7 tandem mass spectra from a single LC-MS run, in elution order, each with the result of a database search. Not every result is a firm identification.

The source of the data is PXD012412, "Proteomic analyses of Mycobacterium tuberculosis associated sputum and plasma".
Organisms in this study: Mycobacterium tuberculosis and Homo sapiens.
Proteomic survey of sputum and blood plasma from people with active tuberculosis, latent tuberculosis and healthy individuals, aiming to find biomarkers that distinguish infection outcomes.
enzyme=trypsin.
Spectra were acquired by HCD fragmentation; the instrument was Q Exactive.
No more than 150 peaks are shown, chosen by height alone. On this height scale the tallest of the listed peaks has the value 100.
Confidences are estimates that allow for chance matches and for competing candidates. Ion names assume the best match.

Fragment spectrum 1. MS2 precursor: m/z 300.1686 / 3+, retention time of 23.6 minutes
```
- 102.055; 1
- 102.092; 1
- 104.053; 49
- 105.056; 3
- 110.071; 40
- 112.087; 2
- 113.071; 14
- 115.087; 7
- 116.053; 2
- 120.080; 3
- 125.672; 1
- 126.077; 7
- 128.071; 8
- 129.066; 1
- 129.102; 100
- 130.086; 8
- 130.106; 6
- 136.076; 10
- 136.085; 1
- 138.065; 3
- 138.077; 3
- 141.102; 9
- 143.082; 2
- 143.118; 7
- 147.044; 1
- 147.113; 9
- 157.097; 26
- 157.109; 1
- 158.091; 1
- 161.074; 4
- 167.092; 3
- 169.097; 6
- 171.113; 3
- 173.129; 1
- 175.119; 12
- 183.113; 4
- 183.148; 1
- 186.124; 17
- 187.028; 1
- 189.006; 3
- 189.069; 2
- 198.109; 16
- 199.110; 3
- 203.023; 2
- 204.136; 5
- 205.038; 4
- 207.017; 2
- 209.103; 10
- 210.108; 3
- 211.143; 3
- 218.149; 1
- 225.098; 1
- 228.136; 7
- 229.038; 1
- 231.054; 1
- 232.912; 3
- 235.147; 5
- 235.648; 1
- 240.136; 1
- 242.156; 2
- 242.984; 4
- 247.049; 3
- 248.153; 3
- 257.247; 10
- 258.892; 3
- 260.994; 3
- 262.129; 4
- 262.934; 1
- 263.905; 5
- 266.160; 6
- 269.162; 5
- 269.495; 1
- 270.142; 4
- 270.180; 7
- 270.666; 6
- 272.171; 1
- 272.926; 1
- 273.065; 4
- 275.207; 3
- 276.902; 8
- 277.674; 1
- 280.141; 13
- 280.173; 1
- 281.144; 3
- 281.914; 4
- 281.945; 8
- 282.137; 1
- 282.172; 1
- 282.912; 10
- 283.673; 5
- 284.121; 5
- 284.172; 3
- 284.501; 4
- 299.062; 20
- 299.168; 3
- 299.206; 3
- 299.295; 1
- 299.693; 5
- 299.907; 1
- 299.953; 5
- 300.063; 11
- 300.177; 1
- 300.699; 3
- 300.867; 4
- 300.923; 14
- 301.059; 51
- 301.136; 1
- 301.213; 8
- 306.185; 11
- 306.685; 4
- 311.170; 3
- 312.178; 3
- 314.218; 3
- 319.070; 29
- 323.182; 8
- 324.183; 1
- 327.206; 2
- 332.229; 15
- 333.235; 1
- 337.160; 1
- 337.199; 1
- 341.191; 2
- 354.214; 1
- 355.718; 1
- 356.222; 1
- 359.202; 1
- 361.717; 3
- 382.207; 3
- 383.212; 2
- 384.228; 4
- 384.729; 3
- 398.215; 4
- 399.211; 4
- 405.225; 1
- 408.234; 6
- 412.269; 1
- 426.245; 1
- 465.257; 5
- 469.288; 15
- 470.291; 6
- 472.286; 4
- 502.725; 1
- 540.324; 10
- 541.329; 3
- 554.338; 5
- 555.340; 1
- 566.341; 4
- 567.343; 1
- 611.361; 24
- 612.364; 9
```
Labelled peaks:
147.113 y1
332.229 y2
469.288 y3
235.147 y3²⁺
540.324 y4
270.666 y4²⁺
611.361 y5
306.185 y5²⁺
355.718 y6²⁺
384.228 y7²⁺
189.069 b2
129.102 y1-H2O
130.086 y1-NH3
314.218 y2-H2O
161.074 a2
228.136 int. GVA
280.141 int. AAH
465.257 int. AAHK[Carbamidomethyl]
104.053 Imm-M
110.071 Imm-H
105.056 Imm-M isotope
130.106 y1-H2O isotope
235.648 y3²⁺ isotope
281.144 int. AAH isotope
306.685 y5²⁺ isotope
333.235 y2 isotope
384.729 y7²⁺ isotope
470.291 y3 isotope
541.329 y4 isotope
612.364 y5 isotope
First choice: MGVAAHK[Carbamidomethyl]K (prob. 70%)

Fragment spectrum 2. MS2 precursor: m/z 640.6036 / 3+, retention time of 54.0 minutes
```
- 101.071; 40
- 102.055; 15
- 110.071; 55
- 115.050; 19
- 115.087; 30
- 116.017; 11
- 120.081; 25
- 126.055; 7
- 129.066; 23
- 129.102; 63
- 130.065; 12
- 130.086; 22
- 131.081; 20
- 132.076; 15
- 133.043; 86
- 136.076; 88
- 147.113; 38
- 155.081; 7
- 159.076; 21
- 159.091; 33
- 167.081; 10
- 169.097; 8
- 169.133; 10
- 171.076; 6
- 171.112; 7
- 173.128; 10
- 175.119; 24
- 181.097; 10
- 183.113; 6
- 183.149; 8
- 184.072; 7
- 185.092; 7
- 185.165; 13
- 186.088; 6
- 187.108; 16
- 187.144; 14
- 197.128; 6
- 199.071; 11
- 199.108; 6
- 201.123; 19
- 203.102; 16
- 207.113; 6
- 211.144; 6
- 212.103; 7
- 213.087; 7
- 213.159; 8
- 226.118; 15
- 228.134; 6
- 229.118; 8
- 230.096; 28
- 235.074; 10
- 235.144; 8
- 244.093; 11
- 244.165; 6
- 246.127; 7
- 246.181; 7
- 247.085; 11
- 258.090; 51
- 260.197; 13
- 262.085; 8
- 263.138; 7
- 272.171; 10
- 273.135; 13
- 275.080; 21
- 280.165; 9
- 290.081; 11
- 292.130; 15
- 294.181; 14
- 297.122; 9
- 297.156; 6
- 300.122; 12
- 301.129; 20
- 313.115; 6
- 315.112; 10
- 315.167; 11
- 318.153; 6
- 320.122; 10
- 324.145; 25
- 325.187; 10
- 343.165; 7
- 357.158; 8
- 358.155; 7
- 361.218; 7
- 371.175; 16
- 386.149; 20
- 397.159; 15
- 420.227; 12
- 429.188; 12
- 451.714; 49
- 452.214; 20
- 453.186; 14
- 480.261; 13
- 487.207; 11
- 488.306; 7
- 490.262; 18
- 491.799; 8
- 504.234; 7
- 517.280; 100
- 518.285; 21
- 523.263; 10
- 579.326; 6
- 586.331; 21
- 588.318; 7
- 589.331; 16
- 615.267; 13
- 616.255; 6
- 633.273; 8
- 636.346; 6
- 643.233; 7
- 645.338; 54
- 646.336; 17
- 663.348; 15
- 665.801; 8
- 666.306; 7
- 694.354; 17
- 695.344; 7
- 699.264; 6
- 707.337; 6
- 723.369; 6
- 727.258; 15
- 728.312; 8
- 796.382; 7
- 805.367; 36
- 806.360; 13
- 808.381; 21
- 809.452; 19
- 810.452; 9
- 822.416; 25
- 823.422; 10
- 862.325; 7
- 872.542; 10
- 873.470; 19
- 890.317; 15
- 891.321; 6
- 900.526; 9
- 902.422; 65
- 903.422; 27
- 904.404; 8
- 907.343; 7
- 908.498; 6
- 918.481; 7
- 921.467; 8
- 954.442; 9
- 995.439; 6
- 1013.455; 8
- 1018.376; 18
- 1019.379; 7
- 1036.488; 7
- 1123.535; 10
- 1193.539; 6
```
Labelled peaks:
147.113 y1
260.197 y2
420.227 y3
517.280 y4
588.318 y5
645.338 y6
805.367 y7
902.422 y8
451.714 y8²⁺
1193.539 y10
665.801 y11²⁺
115.050 b2
275.080 b3
727.258 b6
890.317 b7
1018.376 b8
129.102 y1-H2O
130.086 y1-NH3
1013.455 y9-NH3
247.085 a3
699.264 a6
862.325 a7
226.118 int. GAP
315.112 int. PC[Carbamidomethyl]G
371.175 int. PC[Carbamidomethyl]L
386.149 int. QPC[Carbamidomethyl]
429.188 int. HYQ
453.186 int. EWH
487.207 int. WHY
615.267 int. WHYQ
616.255 int. EWHY
643.233 int. PC[Carbamidomethyl]GAPC[Carbamidomethyl]
101.071 Imm-Q
102.055 Imm-E
110.071 Imm-H
133.043 Imm-C(cam)
136.076 Imm-Y
159.091 Imm-W
452.214 y8²⁺ isotope
518.285 y4 isotope
646.336 y6 isotope
666.306 y11²⁺ isotope
891.321 b7 isotope
903.422 y8 isotope
1019.379 b8 isotope
First choice: GGC[Carbamidomethyl]EWHYQPC[Carbamidomethyl]GAPC[Carbamidomethyl]LK (prob. 99%)
Mods: carbamidomethylation on C3, carbamidomethylation on C10 and carbamidomethylation on C14; Matched intensity: 49%; Bonds covered: 13 of 15

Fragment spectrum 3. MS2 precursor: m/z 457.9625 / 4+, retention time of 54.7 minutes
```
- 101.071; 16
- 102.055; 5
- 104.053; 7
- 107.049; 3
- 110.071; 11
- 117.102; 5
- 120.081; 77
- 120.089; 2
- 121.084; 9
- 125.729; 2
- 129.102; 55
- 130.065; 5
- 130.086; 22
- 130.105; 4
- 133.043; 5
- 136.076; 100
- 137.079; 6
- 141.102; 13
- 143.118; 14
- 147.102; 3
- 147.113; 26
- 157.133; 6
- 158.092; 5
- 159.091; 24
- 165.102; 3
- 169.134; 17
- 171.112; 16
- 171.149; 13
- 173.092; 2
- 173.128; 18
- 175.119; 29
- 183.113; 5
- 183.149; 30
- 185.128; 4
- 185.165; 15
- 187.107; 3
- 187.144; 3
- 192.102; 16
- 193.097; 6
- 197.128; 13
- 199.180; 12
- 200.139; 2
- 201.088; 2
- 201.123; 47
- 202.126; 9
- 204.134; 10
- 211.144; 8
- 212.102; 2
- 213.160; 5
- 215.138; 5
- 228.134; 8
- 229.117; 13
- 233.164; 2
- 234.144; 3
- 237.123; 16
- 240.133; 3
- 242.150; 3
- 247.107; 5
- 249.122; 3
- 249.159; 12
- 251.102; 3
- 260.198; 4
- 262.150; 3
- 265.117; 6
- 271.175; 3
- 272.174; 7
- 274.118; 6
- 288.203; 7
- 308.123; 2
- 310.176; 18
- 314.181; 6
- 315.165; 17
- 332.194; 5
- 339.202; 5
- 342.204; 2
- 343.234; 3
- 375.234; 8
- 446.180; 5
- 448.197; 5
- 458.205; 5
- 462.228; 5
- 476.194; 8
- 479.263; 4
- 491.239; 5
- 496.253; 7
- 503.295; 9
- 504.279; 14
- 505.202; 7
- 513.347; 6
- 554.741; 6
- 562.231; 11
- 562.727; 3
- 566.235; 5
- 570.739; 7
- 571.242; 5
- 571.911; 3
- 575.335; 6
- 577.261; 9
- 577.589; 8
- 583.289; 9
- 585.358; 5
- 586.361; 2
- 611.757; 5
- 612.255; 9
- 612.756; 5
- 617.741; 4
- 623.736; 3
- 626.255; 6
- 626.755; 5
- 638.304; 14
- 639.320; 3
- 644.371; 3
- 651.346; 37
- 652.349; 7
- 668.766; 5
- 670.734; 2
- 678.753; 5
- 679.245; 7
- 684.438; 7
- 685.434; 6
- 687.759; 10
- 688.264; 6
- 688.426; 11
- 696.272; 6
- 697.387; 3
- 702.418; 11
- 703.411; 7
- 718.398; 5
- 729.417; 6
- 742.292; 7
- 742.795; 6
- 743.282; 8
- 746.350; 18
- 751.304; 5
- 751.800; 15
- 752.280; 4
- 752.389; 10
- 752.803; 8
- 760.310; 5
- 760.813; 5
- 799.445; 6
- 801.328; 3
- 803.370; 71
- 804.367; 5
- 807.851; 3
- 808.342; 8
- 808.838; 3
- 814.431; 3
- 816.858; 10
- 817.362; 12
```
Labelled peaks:
147.113 y1
204.134 y2
332.194 y3
479.263 y4
240.133 y4²⁺
696.272 y11²⁺
760.310 y12²⁺
816.858 y13²⁺
197.128 b2
129.102 y1-H2O
130.086 y1-NH3
187.107 y2-NH3
314.181 y3-H2O
315.165 y3-NH3
462.228 y4-NH3
566.235 y9-H2O²⁺
623.736 y10-NH3²⁺
687.759 y11-NH3²⁺
751.304 y12-H2O²⁺
751.800 y12-NH3²⁺
807.851 y13-H2O²⁺
808.342 y13-NH3²⁺
169.134 a2
339.202 int. PLQ
101.071 Imm-Q
120.081 Imm-F
121.084 Imm-F isotope
130.105 y1-H2O isotope
688.264 y11-NH3²⁺ isotope
760.813 y12²⁺ isotope
808.838 y13-NH3²⁺ isotope
817.362 y13²⁺ isotope
First choice: VPLQQNFQDNQFQGK with a calcium ion in place of two protons (+37.947 Da) (unlocalised) (prob. 90%)

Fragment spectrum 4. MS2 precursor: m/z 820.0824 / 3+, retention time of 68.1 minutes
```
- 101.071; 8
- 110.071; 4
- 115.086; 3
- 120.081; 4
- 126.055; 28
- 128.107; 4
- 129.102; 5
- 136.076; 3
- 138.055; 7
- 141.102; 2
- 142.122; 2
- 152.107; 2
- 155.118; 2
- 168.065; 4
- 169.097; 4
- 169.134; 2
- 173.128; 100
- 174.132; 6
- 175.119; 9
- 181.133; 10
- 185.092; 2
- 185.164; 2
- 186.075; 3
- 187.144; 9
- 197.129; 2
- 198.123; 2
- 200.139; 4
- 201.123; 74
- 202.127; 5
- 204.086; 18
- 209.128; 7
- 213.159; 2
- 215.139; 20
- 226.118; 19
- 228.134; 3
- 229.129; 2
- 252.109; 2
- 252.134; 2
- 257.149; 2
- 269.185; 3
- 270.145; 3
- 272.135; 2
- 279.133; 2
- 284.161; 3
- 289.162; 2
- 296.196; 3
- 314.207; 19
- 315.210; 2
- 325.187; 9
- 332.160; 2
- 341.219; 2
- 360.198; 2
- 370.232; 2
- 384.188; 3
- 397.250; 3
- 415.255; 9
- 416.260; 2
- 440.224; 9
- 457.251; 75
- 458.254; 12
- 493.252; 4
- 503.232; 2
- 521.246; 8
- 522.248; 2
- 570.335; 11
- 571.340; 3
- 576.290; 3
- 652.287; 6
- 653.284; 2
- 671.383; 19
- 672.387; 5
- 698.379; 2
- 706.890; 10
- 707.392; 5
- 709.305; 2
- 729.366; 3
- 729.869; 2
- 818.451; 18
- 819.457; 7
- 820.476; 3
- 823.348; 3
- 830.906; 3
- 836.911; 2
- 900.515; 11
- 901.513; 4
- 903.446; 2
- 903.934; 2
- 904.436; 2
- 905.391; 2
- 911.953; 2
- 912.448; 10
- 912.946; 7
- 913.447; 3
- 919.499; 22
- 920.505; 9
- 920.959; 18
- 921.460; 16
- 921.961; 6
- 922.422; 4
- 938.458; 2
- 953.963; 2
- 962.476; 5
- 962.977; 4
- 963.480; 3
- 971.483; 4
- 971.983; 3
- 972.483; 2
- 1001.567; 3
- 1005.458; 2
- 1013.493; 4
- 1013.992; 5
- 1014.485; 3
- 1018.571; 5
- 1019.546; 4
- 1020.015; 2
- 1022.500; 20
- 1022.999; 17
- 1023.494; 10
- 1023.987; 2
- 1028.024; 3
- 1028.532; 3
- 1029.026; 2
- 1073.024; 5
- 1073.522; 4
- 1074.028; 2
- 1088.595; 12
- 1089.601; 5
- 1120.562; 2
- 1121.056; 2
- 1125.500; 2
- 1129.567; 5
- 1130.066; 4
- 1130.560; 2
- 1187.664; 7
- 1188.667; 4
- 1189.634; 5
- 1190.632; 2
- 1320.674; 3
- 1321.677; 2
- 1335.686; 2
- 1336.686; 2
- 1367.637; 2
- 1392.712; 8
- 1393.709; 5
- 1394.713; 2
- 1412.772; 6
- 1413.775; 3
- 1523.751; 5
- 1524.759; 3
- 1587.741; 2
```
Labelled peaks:
175.119 y1
289.162 y2
360.198 y3
457.251 y4
229.129 y4²⁺
570.335 y5
671.383 y6
818.451 y7
919.499 y8
1018.571 y9
1189.634 y11
1320.674 y12
729.366 y13²⁺
938.458 y15²⁺
1022.500 y17²⁺
1073.024 y18²⁺
1129.567 y19²⁺
201.123 b2
314.207 b3
415.255 b4
272.135 y2-NH3
440.224 y4-NH3
1013.493 y17-H2O²⁺
296.196 b3-H2O
1120.562 b9-H2O
173.128 a2
141.102 int. PA-CO
169.097 int. PA
185.164 int. VL-CO
187.144 int. LT-CO
197.129 int. LT-H2O
213.159 int. VL
215.139 int. LT
252.134 int. TPA-H2O
270.145 int. TPA
110.071 Imm-H
120.081 Imm-F
174.132 a2 isotope
202.127 b2 isotope
315.210 b3 isotope
416.260 b4 isotope
458.254 y4 isotope
571.340 y5 isotope
672.387 y6 isotope
729.869 y13²⁺ isotope
819.457 y7 isotope
920.505 y8 isotope
1013.992 y17-H2O²⁺ isotope
1014.485 y17-H2O²⁺ 2nd isotope
1022.999 y17²⁺ isotope
1023.494 y17²⁺ 2nd isotope
1023.987 y17²⁺ 3rd isotope
1073.522 y18²⁺ isotope
1074.028 y18²⁺ 2nd isotope
1130.066 y19²⁺ isotope
1130.560 y19²⁺ 2nd isotope
1190.632 y11 isotope
1321.677 y12 isotope
First choice: TVLTPATN[HexNAc]HMGNVTFTIPANR (prob. 45%) or TVLTPATNHMGN[HexNAc]VTFTIPANR (prob. 35%) or TVLTPAT[HexNAc]NHMGNVTFTIPANR (prob. 5%)
The site of the modification is ambiguous.

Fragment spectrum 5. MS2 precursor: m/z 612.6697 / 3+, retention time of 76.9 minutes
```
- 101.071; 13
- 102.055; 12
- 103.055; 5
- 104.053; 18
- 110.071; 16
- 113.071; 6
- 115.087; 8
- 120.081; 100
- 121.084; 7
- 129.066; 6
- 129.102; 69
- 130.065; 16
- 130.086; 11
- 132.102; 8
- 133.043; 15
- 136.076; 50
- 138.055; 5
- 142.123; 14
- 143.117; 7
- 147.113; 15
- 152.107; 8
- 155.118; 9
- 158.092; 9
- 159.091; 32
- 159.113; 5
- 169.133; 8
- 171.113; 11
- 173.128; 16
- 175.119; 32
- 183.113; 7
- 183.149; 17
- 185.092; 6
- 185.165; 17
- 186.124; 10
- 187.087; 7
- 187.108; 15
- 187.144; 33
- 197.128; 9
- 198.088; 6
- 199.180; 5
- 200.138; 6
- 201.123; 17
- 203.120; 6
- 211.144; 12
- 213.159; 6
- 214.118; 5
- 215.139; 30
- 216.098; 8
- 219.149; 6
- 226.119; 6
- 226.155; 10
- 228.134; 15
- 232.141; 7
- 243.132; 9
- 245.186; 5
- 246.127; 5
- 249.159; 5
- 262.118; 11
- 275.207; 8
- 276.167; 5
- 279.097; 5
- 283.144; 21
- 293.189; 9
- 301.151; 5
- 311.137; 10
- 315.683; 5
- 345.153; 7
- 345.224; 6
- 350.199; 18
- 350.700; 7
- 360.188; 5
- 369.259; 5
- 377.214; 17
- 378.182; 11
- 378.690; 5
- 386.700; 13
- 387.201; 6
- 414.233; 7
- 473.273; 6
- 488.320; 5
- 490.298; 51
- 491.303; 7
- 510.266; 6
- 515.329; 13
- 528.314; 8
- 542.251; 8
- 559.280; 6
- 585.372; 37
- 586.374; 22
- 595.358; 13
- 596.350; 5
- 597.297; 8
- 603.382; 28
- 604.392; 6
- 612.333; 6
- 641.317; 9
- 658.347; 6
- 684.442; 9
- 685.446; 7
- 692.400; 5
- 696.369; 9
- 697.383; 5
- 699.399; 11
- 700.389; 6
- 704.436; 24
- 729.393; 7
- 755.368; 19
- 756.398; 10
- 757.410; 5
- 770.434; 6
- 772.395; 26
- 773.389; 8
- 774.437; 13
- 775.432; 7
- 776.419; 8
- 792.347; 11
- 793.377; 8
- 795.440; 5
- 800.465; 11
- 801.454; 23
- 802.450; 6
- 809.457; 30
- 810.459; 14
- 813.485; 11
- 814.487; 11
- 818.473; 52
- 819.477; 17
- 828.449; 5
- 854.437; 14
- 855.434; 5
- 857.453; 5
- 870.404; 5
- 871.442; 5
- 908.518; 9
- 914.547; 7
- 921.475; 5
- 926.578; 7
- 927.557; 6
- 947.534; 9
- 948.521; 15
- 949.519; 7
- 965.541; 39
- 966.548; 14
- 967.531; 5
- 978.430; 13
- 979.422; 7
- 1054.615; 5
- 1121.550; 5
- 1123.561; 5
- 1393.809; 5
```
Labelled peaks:
175.119 y1
276.167 y2
377.214 y3
490.298 y4
603.382 y5
704.436 y6
818.473 y7
965.541 y8
559.280 b5
658.347 b6
772.395 b7
386.700 b7²⁺
158.092 y1-NH3
360.188 y3-NH3
473.273 y4-NH3
585.372 y5-H2O
293.189 y5-H2O²⁺
800.465 y7-H2O
801.454 y7-NH3
947.534 y8-H2O
948.521 y8-NH3
214.118 b4-NH3²⁺
542.251 b5-NH3
755.368 b7-NH3
854.437 b8-NH3
120.081 Imm-F
121.084 Imm-F isotope
387.201 b7²⁺ isotope
491.303 y4 isotope
586.374 y5-H2O isotope
819.477 y7 isotope
855.434 b8-NH3 isotope
949.519 y8-NH3 isotope
966.548 y8 isotope
First choice: R[Deamidated]KGTDVNVFNTILTTR (prob. 70%)

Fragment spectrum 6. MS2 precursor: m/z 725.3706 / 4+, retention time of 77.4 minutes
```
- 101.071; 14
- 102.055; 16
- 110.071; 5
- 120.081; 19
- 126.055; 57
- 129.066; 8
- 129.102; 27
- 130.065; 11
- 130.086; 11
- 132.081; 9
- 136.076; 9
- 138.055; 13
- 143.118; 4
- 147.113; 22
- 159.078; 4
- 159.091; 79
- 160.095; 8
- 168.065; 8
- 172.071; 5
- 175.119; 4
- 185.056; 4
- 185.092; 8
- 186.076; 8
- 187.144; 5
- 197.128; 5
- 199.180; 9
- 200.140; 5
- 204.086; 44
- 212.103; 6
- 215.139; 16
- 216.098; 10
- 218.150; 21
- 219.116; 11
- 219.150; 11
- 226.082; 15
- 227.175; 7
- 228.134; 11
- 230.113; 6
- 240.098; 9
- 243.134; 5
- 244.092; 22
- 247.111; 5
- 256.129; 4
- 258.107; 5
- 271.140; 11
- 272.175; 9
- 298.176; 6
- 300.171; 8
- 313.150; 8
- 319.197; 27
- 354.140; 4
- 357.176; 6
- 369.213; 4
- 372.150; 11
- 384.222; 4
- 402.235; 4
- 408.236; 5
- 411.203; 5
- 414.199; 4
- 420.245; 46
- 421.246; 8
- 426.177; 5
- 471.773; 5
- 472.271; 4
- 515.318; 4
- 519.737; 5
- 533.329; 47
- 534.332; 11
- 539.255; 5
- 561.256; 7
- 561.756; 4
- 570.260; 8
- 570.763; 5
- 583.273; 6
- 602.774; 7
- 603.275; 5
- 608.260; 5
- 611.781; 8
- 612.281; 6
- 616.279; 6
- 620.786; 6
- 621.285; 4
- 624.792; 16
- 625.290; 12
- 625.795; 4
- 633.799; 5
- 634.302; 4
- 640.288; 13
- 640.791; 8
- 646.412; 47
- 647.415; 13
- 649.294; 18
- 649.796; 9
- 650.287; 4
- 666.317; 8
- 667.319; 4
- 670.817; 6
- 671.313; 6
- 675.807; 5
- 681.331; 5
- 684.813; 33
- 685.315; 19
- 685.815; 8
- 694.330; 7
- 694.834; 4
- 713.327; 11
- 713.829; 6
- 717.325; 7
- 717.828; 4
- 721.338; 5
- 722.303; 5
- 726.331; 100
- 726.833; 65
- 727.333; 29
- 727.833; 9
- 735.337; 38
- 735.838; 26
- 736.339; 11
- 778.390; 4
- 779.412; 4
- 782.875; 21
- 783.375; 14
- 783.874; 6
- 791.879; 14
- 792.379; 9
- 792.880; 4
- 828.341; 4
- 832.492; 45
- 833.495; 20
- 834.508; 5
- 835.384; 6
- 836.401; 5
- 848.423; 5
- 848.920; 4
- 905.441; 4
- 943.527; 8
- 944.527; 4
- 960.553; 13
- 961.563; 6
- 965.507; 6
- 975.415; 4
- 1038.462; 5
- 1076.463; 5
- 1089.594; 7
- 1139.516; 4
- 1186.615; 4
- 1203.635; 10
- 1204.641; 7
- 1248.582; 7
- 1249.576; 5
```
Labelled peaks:
147.113 y1
218.150 y2
319.197 y3
420.245 y4
533.329 y5
646.412 y6
832.492 y7
960.553 y8
1089.594 y9
1203.635 y10
247.111 b2
608.260 b5
1038.462 b7
519.737 b7²⁺
1139.516 b8
570.260 b8²⁺
620.786 b9²⁺
649.294 b10²⁺
684.813 b11²⁺
735.337 b12²⁺
791.879 b13²⁺
848.423 b14²⁺
905.441 b15²⁺
129.102 y1-H2O
130.086 y1-NH3
200.140 y2-H2O
402.235 y4-H2O
515.318 y5-H2O
408.236 y7-NH3²⁺
943.527 y8-NH3
471.773 y8-H2O²⁺
1186.615 y10-NH3
561.256 b8-H2O²⁺
611.781 b9-H2O²⁺
640.288 b10-H2O²⁺
675.807 b11-H2O²⁺
782.875 b13-H2O²⁺
219.116 a2
129.066 int. GA
159.078 int. TG
187.144 int. LT-CO
197.128 int. LT-H2O
199.180 int. LI-CO
212.103 int. TGA-H2O
215.139 int. LT
216.098 int. NE-CO
226.082 int. NE-H2O
227.175 int. LI
228.134 int. IN
230.113 int. TGA
240.098 int. EQ-H2O
244.092 int. NE
258.107 int. EQ
272.175 int. WL-CO
300.171 int. WL
354.140 int. NEQ-H2O
357.176 int. INE
372.150 int. NEQ
101.071 Imm-Q
102.055 Imm-E
110.071 Imm-H
159.091 Imm-W
160.095 Imm-W isotope
421.246 y4 isotope
472.271 y8-H2O²⁺ isotope
534.332 y5 isotope
561.756 b8-H2O²⁺ isotope
570.763 b8²⁺ isotope
612.281 b9-H2O²⁺ isotope
621.285 b9²⁺ isotope
640.791 b10-H2O²⁺ isotope
647.415 y6 isotope
649.796 b10²⁺ isotope
685.315 b11²⁺ isotope
685.815 b11²⁺ 2nd isotope
735.838 b12²⁺ isotope
736.339 b12²⁺ 2nd isotope
783.375 b13-H2O²⁺ isotope
783.874 b13-H2O²⁺ 2nd isotope
792.379 b13²⁺ isotope
792.880 b13²⁺ 2nd isotope
833.495 y7 isotope
848.920 b14²⁺ isotope
944.527 y8-NH3 isotope
961.563 y8 isotope
1204.641 y10 isotope
First choice: M[Oxidation]VSHHN[HexNAc]LTTGATLINEQWLLTTAK (prob. 65%) or M[Oxidation]VSHHNLT[HexNAc]TGATLINEQWLLTTAK (prob. 15%)
The site of the modification is ambiguous.

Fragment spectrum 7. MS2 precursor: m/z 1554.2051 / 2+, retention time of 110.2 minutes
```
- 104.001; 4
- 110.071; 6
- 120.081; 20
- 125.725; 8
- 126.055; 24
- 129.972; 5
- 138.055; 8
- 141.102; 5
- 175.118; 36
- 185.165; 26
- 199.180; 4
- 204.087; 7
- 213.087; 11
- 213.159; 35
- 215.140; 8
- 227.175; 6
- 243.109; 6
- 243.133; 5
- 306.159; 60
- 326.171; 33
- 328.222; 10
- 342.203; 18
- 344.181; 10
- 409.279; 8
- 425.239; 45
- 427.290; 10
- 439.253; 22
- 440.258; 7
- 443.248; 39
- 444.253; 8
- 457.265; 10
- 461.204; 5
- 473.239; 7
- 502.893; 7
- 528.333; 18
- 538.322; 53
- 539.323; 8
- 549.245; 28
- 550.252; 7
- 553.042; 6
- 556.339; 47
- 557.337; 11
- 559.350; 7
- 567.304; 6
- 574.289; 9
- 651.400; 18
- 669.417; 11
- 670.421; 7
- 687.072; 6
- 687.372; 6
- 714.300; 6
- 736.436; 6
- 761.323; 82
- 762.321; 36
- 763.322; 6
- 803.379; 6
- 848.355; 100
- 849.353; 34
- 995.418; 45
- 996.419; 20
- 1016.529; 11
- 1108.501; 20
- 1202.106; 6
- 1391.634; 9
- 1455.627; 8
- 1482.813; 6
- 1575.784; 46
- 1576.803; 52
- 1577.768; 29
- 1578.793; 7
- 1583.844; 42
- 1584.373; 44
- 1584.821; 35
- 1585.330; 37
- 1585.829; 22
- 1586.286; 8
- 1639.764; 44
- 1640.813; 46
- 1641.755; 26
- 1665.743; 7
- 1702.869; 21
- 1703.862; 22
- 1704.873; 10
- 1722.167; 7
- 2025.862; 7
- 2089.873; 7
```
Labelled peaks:
175.118 y1
306.159 y2
549.245 y4
761.323 y6
848.355 y7
995.418 y8
1108.501 y9
1455.627 y12
2089.873 y18
213.159 b2
342.203 b3
443.248 b4
556.339 b5
669.417 b6
1016.529 b9
425.239 b4-H2O
538.322 b5-H2O
651.400 b6-H2O
185.165 a2
199.180 int. LL-CO
213.087 int. PD
215.140 int. TL
227.175 int. LL
243.133 int. IE
326.171 int. IET-H2O
328.222 int. TLL
344.181 int. IET
457.265 int. IETL
461.204 int. LMDT
473.239 int. LLMD
120.081 Imm-F
444.253 b4 isotope
539.323 b5-H2O isotope
550.252 y4 isotope
670.421 b6 isotope
762.321 y6 isotope
763.322 y6 2nd isotope
849.353 y7 isotope
996.419 y8 isotope
First choice: VIETLLMDTPSSYEAAM[Oxidation]ELFSPDQDMR with an M+2 precursor (prob. 98%)
Mods: oxidation on M17; Matched intensity: 56%; Bonds covered: 14 of 26